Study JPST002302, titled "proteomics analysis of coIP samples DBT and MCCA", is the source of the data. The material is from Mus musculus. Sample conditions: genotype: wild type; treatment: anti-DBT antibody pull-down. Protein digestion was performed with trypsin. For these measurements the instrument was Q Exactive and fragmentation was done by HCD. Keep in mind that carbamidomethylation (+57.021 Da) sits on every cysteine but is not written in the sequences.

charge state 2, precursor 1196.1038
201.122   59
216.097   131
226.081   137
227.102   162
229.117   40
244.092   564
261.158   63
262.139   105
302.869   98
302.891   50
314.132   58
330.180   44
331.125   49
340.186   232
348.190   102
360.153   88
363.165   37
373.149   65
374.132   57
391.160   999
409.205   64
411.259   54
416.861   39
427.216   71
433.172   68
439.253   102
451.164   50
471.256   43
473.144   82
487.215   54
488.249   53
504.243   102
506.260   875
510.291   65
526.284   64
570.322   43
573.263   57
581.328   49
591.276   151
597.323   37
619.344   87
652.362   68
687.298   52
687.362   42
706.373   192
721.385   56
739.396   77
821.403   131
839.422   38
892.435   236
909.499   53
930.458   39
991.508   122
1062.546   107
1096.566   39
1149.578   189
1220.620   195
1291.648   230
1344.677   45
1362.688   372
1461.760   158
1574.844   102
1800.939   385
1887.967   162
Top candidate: NEFLSPELVAAASAVADSLPFDK
Confidence: 99%
Share of listed intensity explained: 86%
Bond coverage: 19 of 22
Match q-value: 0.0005
From protein: Small ribosomal subunit protein mS31 (Mrps31, Q61733)
Residues: 137-159
Protein's organism: Mus musculus
Order not shown by the fragments: N1-E2, P6-E7, D22-K23
Peaks accounted for:
391.160,b3
506.260,y4
244.092,b2
1800.939,y18
1362.688,y14
892.435,y8
340.186,internal-PEL
1291.648,y13
1220.620,y12
706.373,y6
1149.578,y11
227.102,internal-PE
1887.967,y19
1461.760,y15
591.276,b5
226.081,b2-H2O
216.097,a2
821.403,y7
991.508,y9
1062.546,y10
262.139,y2
439.253,internal-PELV
504.243,b4
348.190,internal-FLS
1574.844,y16
360.153,internal-PFD
619.344,y5
427.216,internal-LSPE
510.291,internal-PELVA
373.149,b3-H2O
409.205,y3
261.158,internal-FL
201.122,internal-LS
314.132,internal-SPE
573.263,b5-H2O
374.132,b3-NH3
487.215,b4-NH3
488.249,y4-H2O
581.328,internal-PELVAA
1344.677,y14-H2O
330.180,internal-FLS-H2O
930.458,b8
363.165,a3